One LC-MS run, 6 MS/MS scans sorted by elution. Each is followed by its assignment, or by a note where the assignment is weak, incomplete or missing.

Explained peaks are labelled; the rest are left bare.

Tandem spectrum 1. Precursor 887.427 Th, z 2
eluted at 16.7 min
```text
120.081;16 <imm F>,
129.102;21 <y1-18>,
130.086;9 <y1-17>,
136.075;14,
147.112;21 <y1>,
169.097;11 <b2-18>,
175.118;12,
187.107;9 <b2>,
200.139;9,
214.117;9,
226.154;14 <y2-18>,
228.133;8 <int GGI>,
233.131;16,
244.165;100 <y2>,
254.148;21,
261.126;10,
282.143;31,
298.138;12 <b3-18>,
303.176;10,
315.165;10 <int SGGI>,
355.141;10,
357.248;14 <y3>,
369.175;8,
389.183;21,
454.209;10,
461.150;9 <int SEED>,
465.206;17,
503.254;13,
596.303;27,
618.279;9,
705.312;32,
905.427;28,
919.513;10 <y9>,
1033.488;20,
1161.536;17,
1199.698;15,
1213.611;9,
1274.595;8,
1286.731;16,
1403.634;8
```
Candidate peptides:
#1 VSEEDFM[Oxidation]TSGGIFIPK with an M+1 precursor (90%)
PTMs: oxidation on M7
Taxon: Dictyostelium discoideum

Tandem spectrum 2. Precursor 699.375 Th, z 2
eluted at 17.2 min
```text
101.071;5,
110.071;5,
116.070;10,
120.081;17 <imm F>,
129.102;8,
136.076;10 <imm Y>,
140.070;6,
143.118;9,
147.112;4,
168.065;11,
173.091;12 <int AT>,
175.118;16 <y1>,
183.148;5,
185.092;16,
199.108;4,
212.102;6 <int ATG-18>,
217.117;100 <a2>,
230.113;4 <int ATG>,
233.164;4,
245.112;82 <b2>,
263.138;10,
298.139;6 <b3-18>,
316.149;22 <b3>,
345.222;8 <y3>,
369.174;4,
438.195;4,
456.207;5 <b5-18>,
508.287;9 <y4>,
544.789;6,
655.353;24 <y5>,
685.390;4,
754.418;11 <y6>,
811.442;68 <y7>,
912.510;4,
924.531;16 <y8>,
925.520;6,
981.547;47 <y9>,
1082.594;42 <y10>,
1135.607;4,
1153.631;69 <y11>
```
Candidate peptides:
#1 TE[Methyl]ATGLGVFYGIR (85%)
#2 other (15%)
PTMs: methylation on E2
Taxon: Dictyostelium discoideum

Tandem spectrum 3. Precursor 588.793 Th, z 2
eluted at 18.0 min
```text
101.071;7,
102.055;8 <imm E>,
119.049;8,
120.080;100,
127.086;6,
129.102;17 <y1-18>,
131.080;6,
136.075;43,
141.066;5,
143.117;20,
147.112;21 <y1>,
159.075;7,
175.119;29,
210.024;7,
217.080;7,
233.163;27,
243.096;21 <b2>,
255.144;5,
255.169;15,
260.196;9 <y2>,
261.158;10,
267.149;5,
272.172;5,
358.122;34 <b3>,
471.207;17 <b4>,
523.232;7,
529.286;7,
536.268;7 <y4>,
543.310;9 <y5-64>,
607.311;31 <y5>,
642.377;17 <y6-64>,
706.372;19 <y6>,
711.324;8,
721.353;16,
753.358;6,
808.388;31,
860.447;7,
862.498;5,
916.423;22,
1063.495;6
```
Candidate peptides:
#1 [Formyl]-VDDLVAEM[Oxidation]LK (85%)
#2 other (15%)
PTMs: formylation on the N-terminus and oxidation on M8
Taxon: Dictyostelium discoideum

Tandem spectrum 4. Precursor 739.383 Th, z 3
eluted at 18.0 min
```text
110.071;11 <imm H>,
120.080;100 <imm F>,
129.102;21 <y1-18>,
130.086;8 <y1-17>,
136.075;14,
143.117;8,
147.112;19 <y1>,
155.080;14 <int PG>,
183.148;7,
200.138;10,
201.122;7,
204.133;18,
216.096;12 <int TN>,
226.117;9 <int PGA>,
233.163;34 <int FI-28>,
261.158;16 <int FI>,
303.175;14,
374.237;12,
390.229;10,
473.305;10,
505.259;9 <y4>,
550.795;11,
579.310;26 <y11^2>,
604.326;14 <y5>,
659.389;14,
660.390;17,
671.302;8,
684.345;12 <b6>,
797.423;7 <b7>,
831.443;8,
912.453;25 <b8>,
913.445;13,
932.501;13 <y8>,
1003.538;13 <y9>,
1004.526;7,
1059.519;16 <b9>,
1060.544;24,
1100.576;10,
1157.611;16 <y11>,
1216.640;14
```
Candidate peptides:
#1 LQHGTFIDFPGATNIVD[Carbamidomethyl]SVK (50%)
#2 other (50%)

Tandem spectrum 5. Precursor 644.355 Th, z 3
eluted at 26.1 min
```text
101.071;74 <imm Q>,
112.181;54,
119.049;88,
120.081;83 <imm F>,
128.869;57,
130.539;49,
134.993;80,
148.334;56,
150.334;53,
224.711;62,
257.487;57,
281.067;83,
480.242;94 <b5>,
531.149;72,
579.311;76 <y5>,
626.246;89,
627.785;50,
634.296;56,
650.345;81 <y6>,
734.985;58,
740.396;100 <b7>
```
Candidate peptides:
#1 LPGPDFIAQLNLAVDAFK with an M+2 precursor (60%)
#2 other (40%)

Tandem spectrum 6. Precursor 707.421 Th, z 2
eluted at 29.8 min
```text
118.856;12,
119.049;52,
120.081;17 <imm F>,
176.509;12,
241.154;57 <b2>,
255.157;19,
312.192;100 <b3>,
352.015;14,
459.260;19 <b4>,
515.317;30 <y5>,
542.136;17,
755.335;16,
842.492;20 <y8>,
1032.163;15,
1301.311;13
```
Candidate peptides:
#1 [Formyl]-VIAFLLDVPTVAK (40%)
#2 other (60%)

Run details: Species listed for the study: Dictyostelium discoideum and Salmonella enterica subsp. enterica serovar Typhimurium str. 14028S. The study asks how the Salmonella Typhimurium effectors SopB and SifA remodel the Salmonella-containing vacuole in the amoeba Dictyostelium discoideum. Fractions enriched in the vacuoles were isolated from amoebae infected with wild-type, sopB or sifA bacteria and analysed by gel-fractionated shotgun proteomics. Vacuole-enriched fractions run on NuPAGE 4-12% gel, each lane cut into 10 slices, reduced, alkylated, in-gel trypsin digestion, C18 desalting; nano-LC (EASY-nLC 1000, 15 cm C18, 30 min gradient) on Q Exactive Plus, DDA top-10 HCD. Sample conditions: fraction: gel slice 5. Peptides were generated by digestion with trypsin. Fragmented using HCD.